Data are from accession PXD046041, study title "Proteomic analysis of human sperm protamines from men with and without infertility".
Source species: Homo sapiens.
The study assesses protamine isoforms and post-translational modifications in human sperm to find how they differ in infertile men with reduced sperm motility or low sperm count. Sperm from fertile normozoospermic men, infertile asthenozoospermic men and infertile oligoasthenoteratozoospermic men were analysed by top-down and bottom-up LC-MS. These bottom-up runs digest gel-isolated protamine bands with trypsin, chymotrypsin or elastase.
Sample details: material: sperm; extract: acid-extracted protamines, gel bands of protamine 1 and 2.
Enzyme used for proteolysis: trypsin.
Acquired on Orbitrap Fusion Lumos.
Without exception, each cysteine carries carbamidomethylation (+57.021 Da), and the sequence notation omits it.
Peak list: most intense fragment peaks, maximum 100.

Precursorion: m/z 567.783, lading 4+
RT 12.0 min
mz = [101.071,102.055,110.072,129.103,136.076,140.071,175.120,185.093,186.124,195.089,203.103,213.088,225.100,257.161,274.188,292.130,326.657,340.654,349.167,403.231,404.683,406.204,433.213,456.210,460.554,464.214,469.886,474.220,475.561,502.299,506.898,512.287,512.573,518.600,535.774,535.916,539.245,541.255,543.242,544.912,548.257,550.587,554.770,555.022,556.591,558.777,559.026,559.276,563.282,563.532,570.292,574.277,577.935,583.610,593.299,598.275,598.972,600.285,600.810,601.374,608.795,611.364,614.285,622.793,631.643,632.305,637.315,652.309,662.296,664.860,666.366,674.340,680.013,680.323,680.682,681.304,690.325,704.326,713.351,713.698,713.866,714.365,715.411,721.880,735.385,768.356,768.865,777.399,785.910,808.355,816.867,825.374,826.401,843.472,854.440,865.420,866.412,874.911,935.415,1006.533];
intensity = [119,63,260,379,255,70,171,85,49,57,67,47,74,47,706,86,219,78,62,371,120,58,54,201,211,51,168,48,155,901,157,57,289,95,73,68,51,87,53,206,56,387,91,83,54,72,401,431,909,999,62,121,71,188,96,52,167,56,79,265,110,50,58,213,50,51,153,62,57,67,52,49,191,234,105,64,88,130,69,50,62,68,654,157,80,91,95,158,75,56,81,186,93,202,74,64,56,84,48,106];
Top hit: ETKN(+0.98)SHQNKGHYQNVVEVR
ID confidence: highly likely
Also possible: -
Explained intensity: 58%; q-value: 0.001; Protein's organism: Homo sapiens; Measured neutral mass: 2267.103 Da; Residues whose order the peaks leave open: G10-H11
Peak identities: y1 (175.120) | y2 (274.188) | y3 (403.231) | y4 (502.299) | y5 (601.374) | y6 (715.411) | y7 (843.472) | y8 (1006.533) | y10^2+ (600.810) | y11^2+ (664.860) | y12^2+ (721.880) | y13^2+ (785.910) | y14^2+ (854.440) | y15^3+ (598.972) | y16^3+ (637.315) | y17^3+ (680.013) | y18^3+ (713.698) | b4 (474.220) | b14^3+ (556.591) | y2-NH3 (257.161) | y13-NH3^2+ (777.399) | b2-H2O (213.088) | b4-H2O (456.210) | b5-H2O (543.242) | b6-H2O^2+ (340.654) | b7-H2O (808.355) | b7-H2O^2+ (404.683) | b11-H2O^2+ (622.793) | b12-H2O^2+ (704.326) | b13-H2O^2+ (768.356) | b14-H2O^2+ (825.374) | b15-H2O^2+ (874.911) | a1 (102.055) | a2 (203.103) | precursor-H2O^4+ (563.282) | precursor-NH3^4+ (563.532) | int(KG) (186.124) | int(GH) (195.089) | int(SH) (225.100) | int(YQ) (292.130) | Q immonium (101.071) | H immonium (110.072) | Y immonium (136.076) | b13-H2O^2+ 13C (768.865)